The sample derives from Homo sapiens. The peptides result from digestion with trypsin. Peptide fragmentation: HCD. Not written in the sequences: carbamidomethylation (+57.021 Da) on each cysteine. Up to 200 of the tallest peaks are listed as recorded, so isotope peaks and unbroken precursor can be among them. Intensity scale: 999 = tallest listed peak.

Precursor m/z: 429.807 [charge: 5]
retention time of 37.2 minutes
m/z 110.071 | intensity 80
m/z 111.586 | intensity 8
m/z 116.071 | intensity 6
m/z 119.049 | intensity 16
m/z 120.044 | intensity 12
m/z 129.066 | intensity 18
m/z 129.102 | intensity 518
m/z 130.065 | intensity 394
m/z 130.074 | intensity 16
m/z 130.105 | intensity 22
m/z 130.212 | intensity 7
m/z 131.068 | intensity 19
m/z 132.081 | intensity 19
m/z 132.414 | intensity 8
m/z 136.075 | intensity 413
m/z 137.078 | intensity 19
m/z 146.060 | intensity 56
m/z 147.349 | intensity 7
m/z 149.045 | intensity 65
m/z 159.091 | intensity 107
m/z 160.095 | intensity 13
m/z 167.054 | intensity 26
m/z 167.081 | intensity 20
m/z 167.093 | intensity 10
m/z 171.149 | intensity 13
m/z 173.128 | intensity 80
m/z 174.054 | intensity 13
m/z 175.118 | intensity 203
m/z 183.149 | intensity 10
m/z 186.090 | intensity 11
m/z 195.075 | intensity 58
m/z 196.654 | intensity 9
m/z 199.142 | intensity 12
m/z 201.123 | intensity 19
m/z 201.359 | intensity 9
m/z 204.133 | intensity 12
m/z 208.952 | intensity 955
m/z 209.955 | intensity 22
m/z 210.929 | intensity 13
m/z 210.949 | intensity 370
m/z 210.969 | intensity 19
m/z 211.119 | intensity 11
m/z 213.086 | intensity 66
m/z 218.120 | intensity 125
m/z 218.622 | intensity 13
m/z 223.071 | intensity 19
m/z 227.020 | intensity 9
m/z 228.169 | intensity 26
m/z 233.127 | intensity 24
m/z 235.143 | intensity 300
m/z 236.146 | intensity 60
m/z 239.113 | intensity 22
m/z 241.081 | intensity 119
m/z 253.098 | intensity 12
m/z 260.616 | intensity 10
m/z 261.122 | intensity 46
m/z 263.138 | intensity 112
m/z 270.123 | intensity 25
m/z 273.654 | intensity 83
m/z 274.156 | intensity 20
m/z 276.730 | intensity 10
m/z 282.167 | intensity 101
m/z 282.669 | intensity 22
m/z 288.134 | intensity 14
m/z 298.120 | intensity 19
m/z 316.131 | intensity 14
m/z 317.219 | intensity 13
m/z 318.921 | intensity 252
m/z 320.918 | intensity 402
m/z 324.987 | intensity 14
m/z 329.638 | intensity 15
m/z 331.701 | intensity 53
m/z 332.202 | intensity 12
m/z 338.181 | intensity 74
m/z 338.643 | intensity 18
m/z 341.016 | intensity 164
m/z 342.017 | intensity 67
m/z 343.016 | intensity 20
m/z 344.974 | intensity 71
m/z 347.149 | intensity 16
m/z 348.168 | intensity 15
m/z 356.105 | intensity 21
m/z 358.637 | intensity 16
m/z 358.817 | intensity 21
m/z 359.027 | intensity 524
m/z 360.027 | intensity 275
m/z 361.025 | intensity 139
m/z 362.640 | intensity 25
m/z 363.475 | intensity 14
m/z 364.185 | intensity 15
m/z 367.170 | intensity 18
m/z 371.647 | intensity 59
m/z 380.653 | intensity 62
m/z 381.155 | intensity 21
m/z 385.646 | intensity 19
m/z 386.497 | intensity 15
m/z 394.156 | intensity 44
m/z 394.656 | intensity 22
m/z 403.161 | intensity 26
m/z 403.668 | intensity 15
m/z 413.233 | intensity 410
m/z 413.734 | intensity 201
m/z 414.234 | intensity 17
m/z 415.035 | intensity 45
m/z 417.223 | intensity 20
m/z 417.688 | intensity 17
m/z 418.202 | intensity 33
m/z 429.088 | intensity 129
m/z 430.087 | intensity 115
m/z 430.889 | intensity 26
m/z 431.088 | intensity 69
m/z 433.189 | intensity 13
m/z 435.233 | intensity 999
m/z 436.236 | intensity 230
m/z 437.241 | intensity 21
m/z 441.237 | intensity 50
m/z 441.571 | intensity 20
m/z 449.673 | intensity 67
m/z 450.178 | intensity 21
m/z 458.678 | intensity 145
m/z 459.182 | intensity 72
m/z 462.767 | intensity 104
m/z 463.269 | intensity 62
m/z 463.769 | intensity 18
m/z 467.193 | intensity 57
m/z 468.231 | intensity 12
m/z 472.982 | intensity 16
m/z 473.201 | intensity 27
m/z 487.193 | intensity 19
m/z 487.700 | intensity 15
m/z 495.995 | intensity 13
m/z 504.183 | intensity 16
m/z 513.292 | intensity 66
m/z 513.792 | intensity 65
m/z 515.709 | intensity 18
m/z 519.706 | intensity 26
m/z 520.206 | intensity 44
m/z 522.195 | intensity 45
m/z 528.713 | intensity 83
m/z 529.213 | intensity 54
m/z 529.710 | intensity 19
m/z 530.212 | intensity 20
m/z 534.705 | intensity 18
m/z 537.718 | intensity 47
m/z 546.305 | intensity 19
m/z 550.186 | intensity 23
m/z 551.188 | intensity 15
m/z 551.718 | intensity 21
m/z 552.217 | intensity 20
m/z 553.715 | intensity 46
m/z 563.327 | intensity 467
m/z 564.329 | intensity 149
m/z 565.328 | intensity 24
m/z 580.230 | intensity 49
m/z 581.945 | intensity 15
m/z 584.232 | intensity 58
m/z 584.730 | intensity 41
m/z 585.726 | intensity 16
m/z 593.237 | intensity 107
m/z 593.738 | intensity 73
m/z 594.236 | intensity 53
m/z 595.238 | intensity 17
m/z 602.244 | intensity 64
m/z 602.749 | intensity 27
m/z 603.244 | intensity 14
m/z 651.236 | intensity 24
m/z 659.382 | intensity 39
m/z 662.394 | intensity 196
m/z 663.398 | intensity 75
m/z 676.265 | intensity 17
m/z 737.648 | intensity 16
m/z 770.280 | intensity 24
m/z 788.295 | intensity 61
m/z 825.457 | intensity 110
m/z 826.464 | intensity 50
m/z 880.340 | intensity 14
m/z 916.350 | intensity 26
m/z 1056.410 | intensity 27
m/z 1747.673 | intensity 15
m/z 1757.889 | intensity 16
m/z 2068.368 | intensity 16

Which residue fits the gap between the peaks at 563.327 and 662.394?
Observed difference: 99.067. Matching residue: valine (V). Residue mass: 99.068.

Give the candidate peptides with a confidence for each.
EEDGHTHQWTVYVKPYR
Assignment confidence: 99%

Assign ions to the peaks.
175.118 y1 +R; 338.181 y2 +Y; 435.233 y3 +P; 218.120 y3²⁺; 563.327 y4 +K; 282.167 y4²⁺; 662.394 y5 +V; 331.701 y5²⁺; 825.457 y6 +Y; 413.233 y6²⁺; 462.767 y7²⁺ +V; 513.292 y8²⁺ +T; 417.223 y3-H2O; 418.202 y3-NH3; 546.305 y4-NH3; 273.654 y4-NH3²⁺; 241.081 b2-H2O; 356.105 b3-H2O; 550.186 b5-H2O; 651.236 b6-H2O; 788.295 b7-H2O; 916.350 b8-H2O; 458.678 b8-H2O²⁺; 551.718 b9-H2O²⁺; 602.244 b10-H2O²⁺; 364.185 int. TVY; 367.170 int. THQ; 433.189 int. GHTH; 110.071 imm(H); 136.075 imm(Y); 159.091 imm(W); 137.078 imm(Y) isotope; 160.095 imm(W) isotope; 218.622 y3²⁺ isotope; 274.156 y4-NH3²⁺ isotope; 282.669 y4²⁺ isotope; 332.202 y5²⁺ isotope; 413.734 y6²⁺ isotope; 414.234 y6²⁺ 2nd isotope; 436.236 y3 isotope; 437.241 y3 2nd isotope; 459.182 b8-H2O²⁺ isotope; 463.269 y7²⁺ isotope; 463.769 y7²⁺ 2nd isotope; 513.792 y8²⁺ isotope; 551.188 b5-H2O isotope; 552.217 b9-H2O²⁺ isotope; 564.329 y4 isotope; 565.328 y4 2nd isotope; 602.749 b10-H2O²⁺ isotope; 663.398 y5 isotope; 826.464 y6 isotope

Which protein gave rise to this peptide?
YEATS domain-containing protein 4 (YEATS4, O95619), residues 39 to 55.

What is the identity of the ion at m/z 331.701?
Peak at m/z 331.701, assigned y5²⁺: the last 5 residues (VKPYR), charge 2+.